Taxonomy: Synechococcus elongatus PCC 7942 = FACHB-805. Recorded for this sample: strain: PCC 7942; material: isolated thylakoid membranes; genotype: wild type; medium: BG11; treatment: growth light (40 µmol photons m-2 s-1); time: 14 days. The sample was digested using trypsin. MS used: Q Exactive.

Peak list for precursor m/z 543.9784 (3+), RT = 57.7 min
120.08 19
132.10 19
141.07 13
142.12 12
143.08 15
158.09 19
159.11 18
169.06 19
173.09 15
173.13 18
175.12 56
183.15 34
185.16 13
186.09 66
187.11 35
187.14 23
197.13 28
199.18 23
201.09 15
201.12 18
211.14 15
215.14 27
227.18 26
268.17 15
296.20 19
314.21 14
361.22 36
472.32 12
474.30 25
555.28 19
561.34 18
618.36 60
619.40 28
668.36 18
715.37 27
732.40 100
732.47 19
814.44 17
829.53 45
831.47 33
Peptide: LTAAESLLVNGSISVR
Confidence: 99%
Monoisotopic mass: 1628.9097 Da; Mass error: +2.2 ppm; Observed mass: 1628.913 Da; Order taken from the database: L1-T2, A3-L8, S14-V15
Assignments:
120.08 19 ?
132.10 19 ?
141.07 13 ?
142.12 12 ?
143.08 15 internal-AA
158.09 19 y1-NH3
159.11 18 internal-SV-CO
169.06 19 ?
173.09 15 internal-TA
173.13 18 internal-SL-CO
175.12 56 y1
183.15 34 ?
185.16 13 ?
186.09 66 ?
187.11 35 internal-SV
187.14 23 a2
197.13 28 b2-H2O
199.18 23 internal-LL-CO
201.09 15 internal-AE
201.12 18 internal-SL
211.14 15 ?
215.14 27 b2
227.18 26 internal-LL
268.17 15 b3-H2O
296.20 19 internal-SLL-H2O
314.21 14 internal-SLL
361.22 36 y3
472.32 12 ?
474.30 25 y4
555.28 19 b6-H2O
561.34 18 y5
618.36 60 y6
619.40 28 ?
668.36 18 b7-H2O
715.37 27 y7-NH3
732.40 100 y7
732.47 19 ?
814.44 17 y8-NH3
829.53 45 ?
831.47 33 y8